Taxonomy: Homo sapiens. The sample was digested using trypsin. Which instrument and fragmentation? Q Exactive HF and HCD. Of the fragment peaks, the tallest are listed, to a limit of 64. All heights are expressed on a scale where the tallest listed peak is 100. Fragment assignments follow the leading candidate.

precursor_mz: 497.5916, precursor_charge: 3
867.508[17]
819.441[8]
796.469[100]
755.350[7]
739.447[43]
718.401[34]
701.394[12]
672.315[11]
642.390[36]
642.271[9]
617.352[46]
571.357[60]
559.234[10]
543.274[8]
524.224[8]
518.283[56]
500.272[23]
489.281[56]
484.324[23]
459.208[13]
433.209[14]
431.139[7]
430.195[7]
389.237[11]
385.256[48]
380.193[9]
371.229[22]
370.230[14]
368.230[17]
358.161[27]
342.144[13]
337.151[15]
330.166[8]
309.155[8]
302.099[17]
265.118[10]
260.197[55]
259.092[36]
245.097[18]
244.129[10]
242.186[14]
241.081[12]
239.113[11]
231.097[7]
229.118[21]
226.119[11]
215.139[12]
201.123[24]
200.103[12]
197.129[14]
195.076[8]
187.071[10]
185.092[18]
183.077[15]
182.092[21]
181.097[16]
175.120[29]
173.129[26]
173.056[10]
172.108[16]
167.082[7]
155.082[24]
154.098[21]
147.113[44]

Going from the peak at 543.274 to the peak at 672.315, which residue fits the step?
That is a gap of 129.041, so it matches glutamate (E) (residue mass 129.043).

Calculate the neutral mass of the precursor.
1489.753 Da, obtained as 3 × (m/z − 1.00728).

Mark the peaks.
[(147.113, "y1"), (242.186, "b2"), (260.197, "y2"), (302.099, "int. DGE"), (330.166, "int. TVE"), (358.161, "int. VEE"), (371.229, "y3-H2O"), (389.237, "y3"), (430.195, "int. KDGE"), (431.139, "int. DGEE"), (459.208, "int. TVEE"), (500.272, "y4-H2O"), (518.283, "y4"), (543.274, "b5"), (617.352, "y5"), (672.315, "b6"), (718.401, "y6"), (755.350, "b7-H2O"), (819.441, "y7")]

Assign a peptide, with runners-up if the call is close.
LKDGEETTVEEIK (99%)
Probable co-eluting peptide: QAGPASVPLR (2+, m/z 498.29): y1 175.120, b2 200.103, y3 385.256, y4 484.324, y5 571.357, y6 642.390, y7 739.447, y8 796.469, y9 867.508